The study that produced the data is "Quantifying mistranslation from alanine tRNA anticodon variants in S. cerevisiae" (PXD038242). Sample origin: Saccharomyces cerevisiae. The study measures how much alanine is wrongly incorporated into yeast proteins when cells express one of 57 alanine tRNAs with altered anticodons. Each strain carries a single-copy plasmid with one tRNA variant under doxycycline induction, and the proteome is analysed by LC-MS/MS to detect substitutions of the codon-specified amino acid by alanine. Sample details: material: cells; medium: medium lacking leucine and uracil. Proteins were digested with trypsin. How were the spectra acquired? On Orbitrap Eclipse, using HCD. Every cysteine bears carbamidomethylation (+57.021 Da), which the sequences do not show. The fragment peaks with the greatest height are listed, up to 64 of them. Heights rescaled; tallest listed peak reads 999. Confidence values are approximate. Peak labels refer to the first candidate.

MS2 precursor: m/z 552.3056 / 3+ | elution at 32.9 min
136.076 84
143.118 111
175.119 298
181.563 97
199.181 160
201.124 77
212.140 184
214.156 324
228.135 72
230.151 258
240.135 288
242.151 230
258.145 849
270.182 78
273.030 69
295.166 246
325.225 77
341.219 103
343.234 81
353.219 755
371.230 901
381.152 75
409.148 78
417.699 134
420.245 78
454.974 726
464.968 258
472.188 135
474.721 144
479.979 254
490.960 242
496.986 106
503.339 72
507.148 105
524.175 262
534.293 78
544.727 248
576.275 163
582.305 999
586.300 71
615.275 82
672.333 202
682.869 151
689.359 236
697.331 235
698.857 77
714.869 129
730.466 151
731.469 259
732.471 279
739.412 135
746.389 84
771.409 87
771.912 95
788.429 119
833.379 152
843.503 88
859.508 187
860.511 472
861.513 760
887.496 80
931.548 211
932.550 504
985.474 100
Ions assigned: y_1 +R = 175.119, y_5 = 576.275, y_6 +L = 689.359, y_7 +V = 788.429, y_8 +V = 887.496, y_10^2 +HM[Oxidation] = 586.300, y_12^2 +K[Acetyl]S = 714.869, y_13^2 +L = 771.409, y_6-NH3 = 672.333, y_12-CH4SO^2 = 682.869, y_13-CH4SO^2 = 739.412, a_2 = 199.181, immonium K(ac) = 143.118, y_13^2 M+1 = 771.912
Possible peptides:
* ILK[Acetyl]SHM[Oxidation]VVLTQGDR (confidence 90%)
Molecular formula: C71H123N21O22S
Precursor mass error: +4.7 ppm
Explained intensity: 14%
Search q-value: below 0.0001
From protein: Vacuolar protein sorting/targeting protein VPS10 (PEP1, P32319)
Residues: 275-288
Taxon: Saccharomyces cerevisiae
Residues the ladder does not order: K3-S4, H5-M6, T10-D13